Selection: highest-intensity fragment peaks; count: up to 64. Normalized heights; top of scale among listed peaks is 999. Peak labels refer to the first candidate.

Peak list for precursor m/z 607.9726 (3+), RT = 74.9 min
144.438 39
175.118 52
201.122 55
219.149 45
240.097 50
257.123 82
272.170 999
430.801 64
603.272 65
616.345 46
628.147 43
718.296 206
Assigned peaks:
y1: 175.12
y2: 272.17
y5: 603.27
y6: 718.30
b5: 616.35
a2: 219.15
int QQ: 257.12
Putative IDs:
  FVQQLLDLFDSEDPR 90%
Mods: none | Formula: C82H124N20O27 | Monoisotopic mass: 1820.8945 Da | Precursor mass error: +0.8 ppm | Precursor neutral mass: 1820.896 Da

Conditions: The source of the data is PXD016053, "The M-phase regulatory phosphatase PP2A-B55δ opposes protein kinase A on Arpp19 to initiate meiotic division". The biological source of the sample is Xenopus laevis. Enzyme used for proteolysis: trypsin. The instrument in this experiment was Q Exactive Plus.